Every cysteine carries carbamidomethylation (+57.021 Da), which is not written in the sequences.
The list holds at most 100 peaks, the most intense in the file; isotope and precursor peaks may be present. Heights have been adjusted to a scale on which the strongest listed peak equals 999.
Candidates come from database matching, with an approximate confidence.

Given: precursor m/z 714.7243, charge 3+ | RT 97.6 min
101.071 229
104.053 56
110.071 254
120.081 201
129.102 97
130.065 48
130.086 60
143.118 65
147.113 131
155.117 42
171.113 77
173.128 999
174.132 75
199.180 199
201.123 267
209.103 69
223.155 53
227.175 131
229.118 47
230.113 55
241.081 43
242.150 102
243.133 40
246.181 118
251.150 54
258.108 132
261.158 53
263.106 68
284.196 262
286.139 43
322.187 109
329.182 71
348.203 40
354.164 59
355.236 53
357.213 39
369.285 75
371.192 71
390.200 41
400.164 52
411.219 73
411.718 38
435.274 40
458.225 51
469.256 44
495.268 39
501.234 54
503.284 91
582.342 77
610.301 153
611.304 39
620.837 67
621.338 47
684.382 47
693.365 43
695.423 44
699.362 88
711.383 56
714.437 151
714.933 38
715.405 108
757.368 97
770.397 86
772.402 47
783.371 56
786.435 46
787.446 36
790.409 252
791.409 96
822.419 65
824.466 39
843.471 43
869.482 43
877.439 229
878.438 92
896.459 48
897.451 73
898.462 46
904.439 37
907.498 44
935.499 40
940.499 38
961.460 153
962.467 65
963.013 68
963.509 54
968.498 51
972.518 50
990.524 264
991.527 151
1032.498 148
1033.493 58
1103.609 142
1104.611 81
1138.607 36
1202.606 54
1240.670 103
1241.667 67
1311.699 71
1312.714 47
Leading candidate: SLQELFLAHILSPW[Trp->Kynurenin]GAEVK
How sure: 90%
Mods: oxidation to kynurenine on W14
Calculated mass: 2141.1521 Da
Source protein: Poly [ADP-ribose] polymerase 1 (PARP1, P09874)
Stretches of unproven order: S1-L2, F6-L7, P13-W14, G15-E17
Fragment assignments: 101.071 = immonium Q, 110.071 = immonium H, 120.081 = immonium F, 129.102 = y_1-H2O, 130.086 = y_1-NH3, 147.113 = y_1, 173.128 = a_2, 174.132 = a_2 13C, 199.180 = IL-CO internal, 201.123 = b_2, 209.103 = AH internal, 223.155 = HI-CO internal, 227.175 = IL internal, 229.118 = EV internal, 230.113 = QE-CO internal, 242.150 = LQ internal, 243.133 = EL internal, 246.181 = y_2, 251.150 = HI internal, 258.108 = QE internal, 261.158 = LF internal, 322.187 = LAH internal, 329.182 = b_3, 357.213 = y_3-H2O, 371.192 = LQE internal, 390.200 = ELF internal, 435.274 = LAHI internal, 458.225 = b_4, 469.256 = FLAH internal, 503.284 = y_5, 620.837 = y_11++, 621.338 = y_11++ 13C, 772.402 = y_7-H2O, 786.435 = y_14++, 790.409 = y_7, 791.409 = y_7 13C, 877.439 = y_8, 878.438 = y_8 13C, 907.498 = y_16++, 963.013 = y_17-NH3++, 963.509 = y_17-NH3++ 13C, 972.518 = y_9-H2O, 990.524 = y_9, 991.527 = y_9 13C, 1103.609 = y_10, 1104.611 = y_10 13C, 1240.670 = y_11, 1241.667 = y_11 13C, 1311.699 = y_12

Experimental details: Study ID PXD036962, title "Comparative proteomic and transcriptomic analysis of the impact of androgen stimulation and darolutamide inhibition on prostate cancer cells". The sample material stems from Homo sapiens. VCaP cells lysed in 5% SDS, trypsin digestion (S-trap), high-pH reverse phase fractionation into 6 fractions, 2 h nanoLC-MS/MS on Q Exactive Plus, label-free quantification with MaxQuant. Recorded for this sample: strain: VCaP; material: prostate cancer cell line. Digestion enzyme: trypsin. Measured on Q Exactive Plus (HCD).